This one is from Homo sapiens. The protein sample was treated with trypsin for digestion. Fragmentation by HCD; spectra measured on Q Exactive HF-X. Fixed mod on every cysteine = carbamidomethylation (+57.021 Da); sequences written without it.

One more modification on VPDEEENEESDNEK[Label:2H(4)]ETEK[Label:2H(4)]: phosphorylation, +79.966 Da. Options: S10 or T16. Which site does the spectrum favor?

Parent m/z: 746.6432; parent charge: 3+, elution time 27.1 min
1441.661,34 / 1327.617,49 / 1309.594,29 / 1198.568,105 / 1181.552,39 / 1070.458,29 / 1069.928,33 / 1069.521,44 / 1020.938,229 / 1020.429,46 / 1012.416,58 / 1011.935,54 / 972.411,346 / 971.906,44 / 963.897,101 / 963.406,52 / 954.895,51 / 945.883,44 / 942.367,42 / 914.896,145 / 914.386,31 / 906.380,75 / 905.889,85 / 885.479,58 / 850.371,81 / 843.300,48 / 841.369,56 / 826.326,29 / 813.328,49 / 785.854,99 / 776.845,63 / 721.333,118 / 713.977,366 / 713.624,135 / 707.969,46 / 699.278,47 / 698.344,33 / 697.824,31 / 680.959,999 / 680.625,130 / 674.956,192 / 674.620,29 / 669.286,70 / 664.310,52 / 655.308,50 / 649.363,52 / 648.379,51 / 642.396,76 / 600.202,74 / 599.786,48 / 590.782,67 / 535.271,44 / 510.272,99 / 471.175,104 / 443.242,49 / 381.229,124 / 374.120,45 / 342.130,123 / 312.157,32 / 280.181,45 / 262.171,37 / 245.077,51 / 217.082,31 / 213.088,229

The modification resides on S10; written in full, VPDEEENEES[Phospho]DNEK[Label:2H(4)]ETEK[Label:2H(4)]. The ion evidence from y3 at 381.229, y4 at 510.272 and y5 at 642.396 matches a modified S10 and not a modification on T16.

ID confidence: very high, 99%
Fragment assignments: y2 at 280.181, y3 at 381.229, y4 at 510.272, y5 at 642.396, y7 at 885.479, y7(2+) at 443.242, y15(2+) at 963.897, y17(2+) at 1069.928, y17(3+) at 713.624, b3 at 312.157, b6 at 699.278, b7 at 813.328, b8 at 942.367, y2-H2O at 262.171, y9-H3PO4 at 1069.521, y9-H3PO4(2+) at 535.271, y10-H3PO4 at 1198.568, y10-H3PO4(2+) at 599.786, y11-H3PO4 at 1327.617, y11-H3PO4(2+) at 664.310, y12-H3PO4 at 1441.661, y12-H3PO4(2+) at 721.333, y13-H3PO4(2+) at 785.854, y13-NH3(2+) at 826.326, y14-H3PO4(2+) at 850.371, y15-H3PO4(2+) at 914.896, y16-H3PO4(2+) at 972.411, y17-H3PO4(2+) at 1020.938, p-H3PO4(3+) at 713.977, int. PD at 213.088, int. DE-CO at 217.082, int. DE at 245.077, int. PDE at 342.130, int. DEE at 374.120, int. PDEE at 471.175